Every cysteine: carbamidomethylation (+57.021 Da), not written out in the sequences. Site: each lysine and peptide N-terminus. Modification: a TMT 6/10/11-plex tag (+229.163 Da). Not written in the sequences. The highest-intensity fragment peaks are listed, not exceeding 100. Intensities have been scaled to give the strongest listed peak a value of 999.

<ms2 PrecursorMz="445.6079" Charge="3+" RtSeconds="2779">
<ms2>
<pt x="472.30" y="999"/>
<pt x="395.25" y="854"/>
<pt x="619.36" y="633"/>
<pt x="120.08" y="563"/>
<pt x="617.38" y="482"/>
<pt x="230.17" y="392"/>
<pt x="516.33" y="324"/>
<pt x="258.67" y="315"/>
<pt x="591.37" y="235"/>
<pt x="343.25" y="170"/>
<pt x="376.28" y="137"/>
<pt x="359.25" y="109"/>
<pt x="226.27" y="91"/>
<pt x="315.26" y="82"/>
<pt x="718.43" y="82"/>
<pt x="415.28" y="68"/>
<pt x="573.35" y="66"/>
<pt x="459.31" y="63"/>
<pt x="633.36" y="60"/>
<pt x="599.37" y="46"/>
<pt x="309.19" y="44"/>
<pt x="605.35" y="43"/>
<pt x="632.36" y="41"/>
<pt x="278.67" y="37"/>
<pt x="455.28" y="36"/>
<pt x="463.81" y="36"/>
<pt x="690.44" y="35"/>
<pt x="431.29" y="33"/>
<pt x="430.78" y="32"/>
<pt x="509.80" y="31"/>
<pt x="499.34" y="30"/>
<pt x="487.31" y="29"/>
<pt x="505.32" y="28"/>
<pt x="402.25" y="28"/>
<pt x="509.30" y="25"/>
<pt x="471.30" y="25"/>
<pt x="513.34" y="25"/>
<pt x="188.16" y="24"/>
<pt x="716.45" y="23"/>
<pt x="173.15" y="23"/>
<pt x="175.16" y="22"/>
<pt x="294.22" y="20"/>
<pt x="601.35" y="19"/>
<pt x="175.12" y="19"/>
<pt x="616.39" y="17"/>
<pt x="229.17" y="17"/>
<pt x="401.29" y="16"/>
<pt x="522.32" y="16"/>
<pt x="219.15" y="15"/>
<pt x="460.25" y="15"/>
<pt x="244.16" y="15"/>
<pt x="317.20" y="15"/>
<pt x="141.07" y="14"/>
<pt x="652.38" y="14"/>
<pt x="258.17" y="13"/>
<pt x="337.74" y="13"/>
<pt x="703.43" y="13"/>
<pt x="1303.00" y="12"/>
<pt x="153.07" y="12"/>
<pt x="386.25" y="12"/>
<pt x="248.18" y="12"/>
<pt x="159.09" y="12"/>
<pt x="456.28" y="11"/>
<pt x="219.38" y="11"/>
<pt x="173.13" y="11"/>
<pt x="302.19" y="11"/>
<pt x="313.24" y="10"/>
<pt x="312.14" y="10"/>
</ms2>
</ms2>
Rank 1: IEFVTGT(-h2o)K, fairly high, 90%
Mods: dehydration on T7
Molecular formula: C57[13C]8H105N11[15N]2O16
Monoisotopic mass: 1333.8011 Da
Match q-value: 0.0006
Order taken from the database: none
Peak identities: {"120.08": "F immonium", "141.07": "int. GT(-h2o)", "230.17": "tag ion", "258.67": "y3²⁺", "309.19": "y4²⁺", "315.26": "a1", "343.25": "b1", "376.28": "y1", "459.31": "y2", "472.30": "b2", "516.33": "y3", "591.37": "a3", "599.37": "y4-H2O", "617.38": "y4", "619.36": "b3", "690.44": "a4", "716.45": "y5", "718.43": "b4"}

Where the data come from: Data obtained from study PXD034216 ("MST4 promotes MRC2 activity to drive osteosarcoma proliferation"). Organism(s): Homo sapiens. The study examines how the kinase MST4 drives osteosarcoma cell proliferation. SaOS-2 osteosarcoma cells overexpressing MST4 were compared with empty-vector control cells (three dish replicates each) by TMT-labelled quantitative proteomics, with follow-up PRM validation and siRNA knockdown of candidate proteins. Experimental condition: strain: SaOS-2; material: osteosarcoma cells; tmt mix: MST4 overexpression and empty vector control, three replicates each. enzyme=trypsin. Acquisition details: instrument Orbitrap Fusion, fragmentation HCD.